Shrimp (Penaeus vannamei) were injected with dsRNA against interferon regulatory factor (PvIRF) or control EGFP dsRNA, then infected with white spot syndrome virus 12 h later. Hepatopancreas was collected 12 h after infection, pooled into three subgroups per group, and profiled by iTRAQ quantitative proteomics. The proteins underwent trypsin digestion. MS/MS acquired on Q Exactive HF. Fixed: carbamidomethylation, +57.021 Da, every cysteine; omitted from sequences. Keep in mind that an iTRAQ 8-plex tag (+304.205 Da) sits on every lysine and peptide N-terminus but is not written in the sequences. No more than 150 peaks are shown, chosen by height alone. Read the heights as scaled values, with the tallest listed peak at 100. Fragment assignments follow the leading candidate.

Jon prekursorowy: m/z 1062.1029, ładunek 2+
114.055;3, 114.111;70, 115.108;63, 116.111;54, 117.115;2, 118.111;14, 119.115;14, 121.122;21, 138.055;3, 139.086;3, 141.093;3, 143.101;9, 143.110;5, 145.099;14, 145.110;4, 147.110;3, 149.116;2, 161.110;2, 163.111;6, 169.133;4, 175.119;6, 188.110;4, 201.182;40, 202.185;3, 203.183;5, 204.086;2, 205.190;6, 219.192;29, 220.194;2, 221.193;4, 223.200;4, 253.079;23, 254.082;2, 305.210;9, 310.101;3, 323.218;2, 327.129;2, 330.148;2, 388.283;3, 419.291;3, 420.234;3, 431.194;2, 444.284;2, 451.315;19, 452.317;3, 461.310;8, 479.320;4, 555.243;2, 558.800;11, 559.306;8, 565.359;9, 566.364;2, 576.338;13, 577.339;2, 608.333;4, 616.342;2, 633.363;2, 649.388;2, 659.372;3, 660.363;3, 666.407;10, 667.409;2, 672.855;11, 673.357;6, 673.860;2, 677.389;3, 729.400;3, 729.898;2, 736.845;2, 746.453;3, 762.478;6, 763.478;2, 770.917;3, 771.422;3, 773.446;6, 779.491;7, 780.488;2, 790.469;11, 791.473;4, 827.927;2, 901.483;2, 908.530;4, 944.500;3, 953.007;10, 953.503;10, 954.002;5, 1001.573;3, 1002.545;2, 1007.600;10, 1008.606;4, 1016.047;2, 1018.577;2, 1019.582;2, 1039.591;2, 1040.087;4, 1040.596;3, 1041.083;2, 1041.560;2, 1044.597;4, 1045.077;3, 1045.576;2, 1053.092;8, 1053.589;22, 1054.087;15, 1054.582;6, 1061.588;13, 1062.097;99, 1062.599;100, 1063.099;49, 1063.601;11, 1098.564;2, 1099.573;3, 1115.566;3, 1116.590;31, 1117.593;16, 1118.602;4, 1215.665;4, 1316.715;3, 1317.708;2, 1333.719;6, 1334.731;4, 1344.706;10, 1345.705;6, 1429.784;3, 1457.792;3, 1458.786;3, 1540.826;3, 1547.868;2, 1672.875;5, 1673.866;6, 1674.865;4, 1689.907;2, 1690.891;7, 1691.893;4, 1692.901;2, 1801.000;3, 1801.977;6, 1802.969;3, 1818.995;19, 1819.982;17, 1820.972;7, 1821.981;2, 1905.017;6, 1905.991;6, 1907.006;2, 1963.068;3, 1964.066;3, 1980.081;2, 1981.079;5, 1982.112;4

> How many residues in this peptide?
Number of residues: 13.

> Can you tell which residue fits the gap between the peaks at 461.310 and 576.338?
Between the peaks lies a gap of 115.028, matching aspartate (D), for which the residue mass is 115.027.

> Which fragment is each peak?
tag reporter = 114.111 | tag reporter = 115.108 | tag reporter = 116.111 | tag reporter = 117.115 | tag reporter = 118.111 | tag reporter = 119.115 | tag reporter = 121.122 | whole tag = 305.210 | int(PND) = 327.129 | y1 = 451.315 | y1 isotope = 452.317 | b1 = 461.310 | int(PNDVE) = 555.243 | b7^2+ = 558.800 | b7^2+ isotope = 559.306 | y2 = 565.359 | y2 isotope = 566.364 | b2 = 576.338 | b2 isotope = 577.339 | b8^2+ = 608.333 | a3 = 649.388 | b3-H2O = 659.372 | b3-NH3 = 660.363 | y3 = 666.407 | y3 isotope = 667.409 | b9^2+ = 672.855 | b9^2+ isotope = 673.357 | b9^2+ 2nd isotope = 673.860 | b3 = 677.389 | b10^2+ = 729.400 | b10^2+ isotope = 729.898 | a4 = 762.478 | a4 isotope = 763.478 | b11-H2O^2+ = 770.917 | b11-H2O^2+ isotope = 771.422 | b4-NH3 = 773.446 | y4 = 779.491 | y4 isotope = 780.488 | b4 = 790.469 | b4 isotope = 791.473 | b12-H2O^2+ = 827.927 | y5 = 908.530 | b6 = 1001.573 | y6 = 1007.600 | y6 isotope = 1008.606 | p-H2O^2+ = 1053.092 | p-NH3^2+ = 1053.589 | p-NH3^2+ isotope = 1054.087 | p-NH3^2+ 2nd isotope = 1054.582 | p^2+ = 1062.097 | p^2+ isotope = 1062.599 | p^2+ 2nd isotope = 1063.099 | p^2+ 3rd isotope = 1063.601 | b7-H2O = 1098.564 | b7-NH3 = 1099.573 | b7 = 1116.590 | b7 isotope = 1117.593 | b7 2nd isotope = 1118.602 | b8 = 1215.665 | y9-NH3 = 1316.715 | y9-NH3 isotope = 1317.708 | y9 = 1333.719 | y9 isotope = 1334.731 | b9 = 1344.706 | b9 isotope = 1345.705 | y10-NH3 = 1429.784 | b10 = 1457.792 | b10 isotope = 1458.786 | b11-H2O = 1540.826 | y11 = 1547.868 | b12 = 1672.875 | b12 isotope = 1673.866 | b12 2nd isotope = 1674.865

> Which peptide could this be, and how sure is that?
RDTLPNDVELTNK, confident

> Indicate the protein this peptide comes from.
Proteasome subunit alpha type (C7M84_005463, A0A3R7MGN6), residues 196 to 208.

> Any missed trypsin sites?
1 missed: after R1.

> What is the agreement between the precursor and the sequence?
The mass error is +3.2 ppm, as the calculated m/z is 1062.0995.